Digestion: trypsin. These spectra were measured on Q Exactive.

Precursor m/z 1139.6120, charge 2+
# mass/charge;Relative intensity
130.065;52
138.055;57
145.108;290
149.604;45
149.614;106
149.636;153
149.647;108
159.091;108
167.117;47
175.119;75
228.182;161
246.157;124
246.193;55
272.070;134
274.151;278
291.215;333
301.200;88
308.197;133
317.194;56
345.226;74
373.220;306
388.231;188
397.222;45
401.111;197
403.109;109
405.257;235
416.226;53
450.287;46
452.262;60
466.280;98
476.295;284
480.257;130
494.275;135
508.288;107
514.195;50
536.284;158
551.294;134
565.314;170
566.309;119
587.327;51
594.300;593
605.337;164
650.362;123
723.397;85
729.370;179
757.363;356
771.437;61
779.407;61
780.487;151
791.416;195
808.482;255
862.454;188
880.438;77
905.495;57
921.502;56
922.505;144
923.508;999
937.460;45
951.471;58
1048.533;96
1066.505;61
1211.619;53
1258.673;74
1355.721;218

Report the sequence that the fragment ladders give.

Precursor m/z = 1139.6120, charge = 2+, neutral mass = 2277.209 Da.

y ladder, starting at 19.018 for water plus a proton, read from the C-terminus:
y1 291.215: +272.197 = K(+144.10)
y2 405.257: +114.042 = N
y3 476.295: +71.038 = A
y4 605.337: +129.042 = E
y5 791.416: +186.079 = W
y6 862.454: +71.038 = A
y7 1048.533: +186.079 = W
y9 1258.673: +210.140 = a gap consistent with L/I + P
y10 1355.721: +97.048 = P
From the end of the y ladder to the whole peptide (MH+): 922.50 = a gap, left open

The b series goes from the N-terminus, and its starting value is a proton (1.007):
b1 274.151: +273.144 = E with the terminal +144.10
b2 373.220: +99.069 = V
b3 536.284: +163.064 = Y
b4 808.482: +272.198 = K(+144.10)
b5 923.508: +115.026 = D

What the steps support is (+144.10)-EVYK(+144.10)DP{210.140}WAWEANK(+144.10); they leave the rest open.

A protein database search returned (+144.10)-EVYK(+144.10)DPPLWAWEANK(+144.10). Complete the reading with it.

210.140 Da is PL, whose residues add up to 210.137.
Whole peptide: calculated 2277.216 Da, measured 2277.209.

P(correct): 99%
Explained peaks: 291.215 [y1], 405.257 [y2], 476.295 [y3], 605.337 [y4], 791.416 [y5], 862.454 [y6], 1048.533 [y7], 1258.673 [y9], 1355.721 [y10], 274.151 [b1], 373.220 [b2], 536.284 [b3], 808.482 [b4], 923.508 [b5], 388.231 [y2-NH3], 587.327 [y4-H2O], 905.495 [b5-H2O], 246.157 [a1], 345.226 [a2], 508.288 [a3], 780.487 [a4], 308.197 [int PPL], 397.222 [int PLW], 494.275 [int PPLW], 551.294 [int YK(+144.10)D], 565.314 [int PPLWA], 650.362 [int VYK(+144.10)D], 159.091 [immonium W], 145.108 [intact tag]